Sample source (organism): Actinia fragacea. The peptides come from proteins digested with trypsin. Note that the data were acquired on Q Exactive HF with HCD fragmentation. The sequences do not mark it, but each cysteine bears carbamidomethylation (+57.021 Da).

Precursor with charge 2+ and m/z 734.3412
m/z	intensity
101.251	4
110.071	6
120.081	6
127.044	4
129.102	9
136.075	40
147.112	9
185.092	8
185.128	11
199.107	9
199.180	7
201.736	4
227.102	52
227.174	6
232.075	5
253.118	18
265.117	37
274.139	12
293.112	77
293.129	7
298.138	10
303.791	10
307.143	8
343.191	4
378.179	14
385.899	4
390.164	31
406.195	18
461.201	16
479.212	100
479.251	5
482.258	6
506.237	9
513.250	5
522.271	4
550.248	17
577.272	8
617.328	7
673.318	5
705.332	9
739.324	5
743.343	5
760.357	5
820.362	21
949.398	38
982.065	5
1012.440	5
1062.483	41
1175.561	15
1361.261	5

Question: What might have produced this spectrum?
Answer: YEILEDQAQACK, very high

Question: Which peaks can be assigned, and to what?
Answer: 129.102 y1-H2O; 136.075 imm Y; 147.112 y1; 199.180 int(IL-CO); 227.174 int(IL); 232.075 int(AC); 265.117 a2; 293.112 b2; 307.143 y2; 378.179 y3; 406.195 b3; 506.237 y4; 577.272 y5; 705.332 y6; 820.362 y7; 949.398 y8; 1062.483 y9; 1175.561 y10

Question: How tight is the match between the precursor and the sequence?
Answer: Using the theoretical m/z of 734.3428, one obtains an error of -2.2 ppm.